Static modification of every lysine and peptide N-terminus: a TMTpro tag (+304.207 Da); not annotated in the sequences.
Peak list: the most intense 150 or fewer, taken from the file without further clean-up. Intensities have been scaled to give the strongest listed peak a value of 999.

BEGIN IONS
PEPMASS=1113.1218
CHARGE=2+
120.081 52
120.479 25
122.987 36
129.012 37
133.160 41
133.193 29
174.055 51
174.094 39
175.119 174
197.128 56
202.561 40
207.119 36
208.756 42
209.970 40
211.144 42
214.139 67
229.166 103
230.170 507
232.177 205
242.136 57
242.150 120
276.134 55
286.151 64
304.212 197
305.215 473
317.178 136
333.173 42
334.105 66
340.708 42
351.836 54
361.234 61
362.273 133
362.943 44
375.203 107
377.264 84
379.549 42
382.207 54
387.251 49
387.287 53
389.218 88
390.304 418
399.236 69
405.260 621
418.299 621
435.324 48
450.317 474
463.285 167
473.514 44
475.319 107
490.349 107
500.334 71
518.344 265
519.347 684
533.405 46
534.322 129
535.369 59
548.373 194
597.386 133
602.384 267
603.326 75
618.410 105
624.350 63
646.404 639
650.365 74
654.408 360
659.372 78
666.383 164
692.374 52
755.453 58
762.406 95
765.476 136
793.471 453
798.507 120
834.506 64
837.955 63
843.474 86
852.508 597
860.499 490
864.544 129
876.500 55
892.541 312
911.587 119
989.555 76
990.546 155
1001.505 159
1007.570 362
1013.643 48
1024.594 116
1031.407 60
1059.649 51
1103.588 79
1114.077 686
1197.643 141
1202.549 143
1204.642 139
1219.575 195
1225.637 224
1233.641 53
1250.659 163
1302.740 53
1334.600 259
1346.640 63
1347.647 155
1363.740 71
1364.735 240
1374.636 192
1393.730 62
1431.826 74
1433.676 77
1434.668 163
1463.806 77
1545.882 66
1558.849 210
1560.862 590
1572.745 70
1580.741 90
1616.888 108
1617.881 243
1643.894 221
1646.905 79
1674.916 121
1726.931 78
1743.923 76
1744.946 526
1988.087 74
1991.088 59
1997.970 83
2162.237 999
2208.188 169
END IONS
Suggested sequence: ITM[Oxidation]PVIFNEPLSFLQR
Match confidence: 99%
Modifications: oxidation on M3
Calculated monoisotopic mass: 2224.2251 Da
Error: +1.8 ppm
Intensity explained: 22%
Organism: Mus musculus
Neutral mass: 2224.229 Da
Order not shown by the fragments: P4-V5, P10-L11, S12-Q15
Fragment matches: 120.081 imm(F), 175.119 y1, 286.151 y2-NH3, 305.215 whole tag, 390.304 a1, 399.236 y3-NH3, 418.299 b1, 519.347 b2, 602.384 b3-CH4SO, 650.365 y5, 666.383 b3, 798.507 b5-CH4SO, 843.474 y7-NH3, 860.499 y7, 911.587 b6-CH4SO, 989.555 y8, 1103.588 y9, 1233.641 y10-NH3, 1250.659 y10, 1363.740 y11, 1558.849 b11-NH3

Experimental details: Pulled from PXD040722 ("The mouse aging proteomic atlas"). The analysed material came from Mus musculus. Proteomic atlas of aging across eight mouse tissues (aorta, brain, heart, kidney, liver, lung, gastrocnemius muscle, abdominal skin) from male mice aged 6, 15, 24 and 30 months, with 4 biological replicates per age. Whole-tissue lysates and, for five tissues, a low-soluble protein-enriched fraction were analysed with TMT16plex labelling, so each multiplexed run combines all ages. Conditions of this sample: strain: C57BL/6J; genotype: wild type; mixed in run: ages 6, 15, 24 and 30 months. Enzyme: trypsin. Instrument of acquisition: Orbitrap Fusion Lumos.